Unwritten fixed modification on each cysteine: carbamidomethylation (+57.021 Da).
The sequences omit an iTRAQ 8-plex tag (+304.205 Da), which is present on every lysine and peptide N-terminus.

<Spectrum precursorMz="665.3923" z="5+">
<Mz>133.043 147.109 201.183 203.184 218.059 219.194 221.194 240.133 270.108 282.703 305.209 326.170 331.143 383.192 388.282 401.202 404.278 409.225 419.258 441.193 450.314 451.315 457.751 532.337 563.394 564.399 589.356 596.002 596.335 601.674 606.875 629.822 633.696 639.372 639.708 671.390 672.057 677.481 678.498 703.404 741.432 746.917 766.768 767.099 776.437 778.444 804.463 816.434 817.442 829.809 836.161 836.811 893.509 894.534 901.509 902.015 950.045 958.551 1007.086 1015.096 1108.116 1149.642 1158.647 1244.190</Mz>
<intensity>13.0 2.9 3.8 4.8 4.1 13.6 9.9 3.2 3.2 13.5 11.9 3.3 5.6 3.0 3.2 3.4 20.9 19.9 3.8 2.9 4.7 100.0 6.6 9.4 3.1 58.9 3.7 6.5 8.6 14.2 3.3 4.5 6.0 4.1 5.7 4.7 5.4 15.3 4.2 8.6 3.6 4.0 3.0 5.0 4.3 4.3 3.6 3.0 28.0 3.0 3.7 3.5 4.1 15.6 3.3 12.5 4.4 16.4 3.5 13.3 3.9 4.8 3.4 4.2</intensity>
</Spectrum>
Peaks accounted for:
451.315: y1+
564.399: y2+
282.703: y2++
677.481: y3+
419.258: y4++
894.534: y5+
836.161: y17+++
404.278: b1+
532.337: b2+
589.356: b3+
703.404: b4+
817.442: b5+
902.015: b11++
958.551: b12++
1015.096: b13++
1108.116: b15++
1158.647: b16++
950.045: b12-NH3++
1149.642: b16-H2O++
218.059: internal GC
326.170: internal PLD
331.143: internal IGC
401.202: internal LGET
441.193: internal PLDD
776.437: internal DDLK
133.043: Imm-C(cam)
305.209: tag ion
Plausible peptides:
1. VQGNNPLDDLKLLGETIGCLIK	99%
Calculated mass: 3321.9098 Da | Precursor mass error: +4.6 ppm | Matched intensity: 66% | Bonds covered: 15 of 21 | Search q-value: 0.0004 | Protein match: Geranylgeranyl diphosphate reductase, chloroplastic (PTTT1_LOCUS1495, A0A8J9T4A5) | Taxon: Phaeodactylum tricornutum | Neutral mass: 3321.925 Da

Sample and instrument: The sample originates from Phaeodactylum tricornutum. Recorded for this sample: material: cells. The proteins had been digested by trypsin. Acquisition was done on LTQ Orbitrap Velos.